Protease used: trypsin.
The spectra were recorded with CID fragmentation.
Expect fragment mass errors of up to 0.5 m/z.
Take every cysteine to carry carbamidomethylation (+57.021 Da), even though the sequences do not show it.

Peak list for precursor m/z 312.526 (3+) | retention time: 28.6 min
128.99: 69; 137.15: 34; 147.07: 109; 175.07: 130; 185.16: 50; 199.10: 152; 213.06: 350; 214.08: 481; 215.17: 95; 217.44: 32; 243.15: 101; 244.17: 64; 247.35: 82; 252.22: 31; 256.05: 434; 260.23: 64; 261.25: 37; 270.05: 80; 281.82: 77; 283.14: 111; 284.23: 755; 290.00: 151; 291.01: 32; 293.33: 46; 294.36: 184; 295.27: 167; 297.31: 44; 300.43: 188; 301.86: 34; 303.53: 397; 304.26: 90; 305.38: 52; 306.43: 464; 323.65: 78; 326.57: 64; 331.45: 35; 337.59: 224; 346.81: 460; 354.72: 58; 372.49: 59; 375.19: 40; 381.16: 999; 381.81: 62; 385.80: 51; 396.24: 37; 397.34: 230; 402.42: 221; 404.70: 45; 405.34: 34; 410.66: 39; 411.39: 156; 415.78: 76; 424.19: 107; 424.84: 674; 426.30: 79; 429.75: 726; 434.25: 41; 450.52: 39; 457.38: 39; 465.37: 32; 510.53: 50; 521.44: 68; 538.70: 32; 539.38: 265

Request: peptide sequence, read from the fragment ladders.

The precursor's neutral mass is 934.556 Da, given m/z 312.526 and charge 3+.

Reading from the C-terminal end, the y series starts at water plus a proton (19.018):
y? 185.16: +166.14 = a stretch that the mass alone does not identify
y? 284.23: +99.07 = V
y? 397.34: +113.11 = L/I
Subtract the last y ion from the whole peptide (MH+): 538.22 = a stretch that the mass alone does not identify

With a proton (1.007) as the starting point, the b ladder from the N-terminus reads:
b2 175.07: +174.06 = a gap consistent with S + S
b3 290.00: +114.93 = D
b? 426.30: +136.30 = a stretch that the mass alone does not identify
b? 539.38: +113.08 = L/I
Step from the last b ion to MH+ less water: 378.17 = a stretch that the mass alone does not identify

So far the sequence reads [174.06 Da]D[136.30 Da]LLV[166.14 Da], with masses in place of the unread parts. Read L as L or I.

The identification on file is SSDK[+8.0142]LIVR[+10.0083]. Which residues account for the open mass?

174.06: SS, 174.064 by calculation
136.30: K[+8.0142], 136.109 by calculation
166.14: R[+10.0083], 166.109 by calculation
Total: 934.557 Da calculated, 934.556 Da from the precursor.

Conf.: 0.99
What each peak is: 185.16 y(1), 284.23 y(2), 397.34 y(3), 256.05 y(4)(2+), 381.16 y(6)(2+), 424.84 y(7)(2+), 175.07 b(2), 290.00 b(3), 426.30 b(4), 214.08 b(4)(2+), 539.38 b(5), 147.07 a(2)